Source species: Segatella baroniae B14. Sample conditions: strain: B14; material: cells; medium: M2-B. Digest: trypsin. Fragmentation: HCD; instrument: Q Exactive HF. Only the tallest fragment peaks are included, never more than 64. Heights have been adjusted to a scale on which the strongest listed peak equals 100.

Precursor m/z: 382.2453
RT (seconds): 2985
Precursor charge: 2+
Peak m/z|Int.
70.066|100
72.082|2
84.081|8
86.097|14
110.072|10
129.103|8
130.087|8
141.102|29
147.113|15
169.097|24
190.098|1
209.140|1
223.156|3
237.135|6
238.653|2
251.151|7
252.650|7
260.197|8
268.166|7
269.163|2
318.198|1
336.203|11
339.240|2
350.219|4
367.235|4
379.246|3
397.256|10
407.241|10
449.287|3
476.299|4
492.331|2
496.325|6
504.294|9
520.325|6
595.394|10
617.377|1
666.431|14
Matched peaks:
147.113	y1
260.197	y2
397.256	y3
496.325	y4
595.394	y5
666.431	y6
169.097	b2
268.166	b3
367.235	b4
504.294	b5
252.650	b5²⁺
617.377	b6
129.103	y1-H2O
130.087	y1-NH3
379.246	y3-H2O
141.102	a2
339.240	a4
476.299	a5
209.140	int(VH-CO)
223.156	int(HI-CO)
237.135	int(VH)
251.151	int(HI)
336.203	int(VVH)
350.219	int(VHI)
407.241	int(AVVH)
449.287	int(VVHI)
70.066	imm(P)
72.082	imm(V)
84.081	imm(K-NH3)
86.097	imm(L/I)
110.072	imm(H)
Best candidate: PAVVHIK
Probability correct: 0.99
Mods: none
Theoretical neutral mass: 762.4752 Da
Mass error: +1.1 ppm
Intensity explained: 96%
Backbone bonds with an ion: 6 of 6
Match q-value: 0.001
Taxon: Segatella baroniae
Neutral mass: 762.476 Da
Peptide ends: one end was not made by the enzyme